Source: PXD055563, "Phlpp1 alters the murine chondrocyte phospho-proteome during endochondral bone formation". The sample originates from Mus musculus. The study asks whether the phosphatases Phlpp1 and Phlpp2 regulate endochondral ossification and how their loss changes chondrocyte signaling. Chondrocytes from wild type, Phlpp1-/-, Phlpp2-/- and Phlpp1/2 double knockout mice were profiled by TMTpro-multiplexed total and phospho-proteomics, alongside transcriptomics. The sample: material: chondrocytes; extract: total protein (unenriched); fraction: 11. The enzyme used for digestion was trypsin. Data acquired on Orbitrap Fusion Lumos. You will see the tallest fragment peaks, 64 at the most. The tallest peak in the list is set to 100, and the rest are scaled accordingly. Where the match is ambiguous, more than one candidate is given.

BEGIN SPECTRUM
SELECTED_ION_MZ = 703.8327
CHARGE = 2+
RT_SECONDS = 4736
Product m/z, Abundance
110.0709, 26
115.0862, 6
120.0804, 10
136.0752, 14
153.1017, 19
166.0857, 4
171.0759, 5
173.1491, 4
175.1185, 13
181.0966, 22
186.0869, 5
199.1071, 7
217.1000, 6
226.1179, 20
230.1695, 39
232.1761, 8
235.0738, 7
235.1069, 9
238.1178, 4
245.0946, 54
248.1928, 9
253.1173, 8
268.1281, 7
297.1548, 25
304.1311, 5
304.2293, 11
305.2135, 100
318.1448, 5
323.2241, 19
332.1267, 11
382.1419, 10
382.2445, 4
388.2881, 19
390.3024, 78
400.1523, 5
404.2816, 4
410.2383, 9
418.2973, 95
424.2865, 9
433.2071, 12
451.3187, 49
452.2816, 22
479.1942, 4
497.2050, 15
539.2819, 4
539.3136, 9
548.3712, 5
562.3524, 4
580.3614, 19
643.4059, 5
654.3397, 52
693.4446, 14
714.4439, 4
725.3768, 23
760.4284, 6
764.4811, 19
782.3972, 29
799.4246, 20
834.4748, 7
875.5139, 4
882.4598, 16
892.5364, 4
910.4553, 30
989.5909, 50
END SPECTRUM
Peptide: [TMTpro]-FSDAGQPM[Oxidation]SF 95%
Modifications: a TMTpro tag on the N-terminus and oxidation on M8; Matched intensity: 33%; Taxon: Mus musculus; Precursor neutral mass: 1405.651 Da; Peptide ends: one end was not made by the enzyme; Order taken from the database: none
Matched peaks: [(166.0857, "y1 +F"), (253.1173, "y2 +S"), (400.1523, "y3 +M[Oxidation]"), (497.2050, "y4 +P"), (452.2816, "b1 +[TMTpro]-F"), (539.3136, "b2 +S"), (654.3397, "b3 +D"), (725.3768, "b4 +A"), (782.3972, "b5 +G"), (910.4553, "b6 +Q"), (235.1069, "y2-H2O"), (382.1419, "y3-H2O"), (433.2071, "y4-CH4SO"), (479.1942, "y4-H2O"), (424.2865, "a1"), (882.4598, "a6"), (332.1267, "internal-PM[Oxidation]S"), (120.0804, "imm F"), (305.2135, "whole tag")]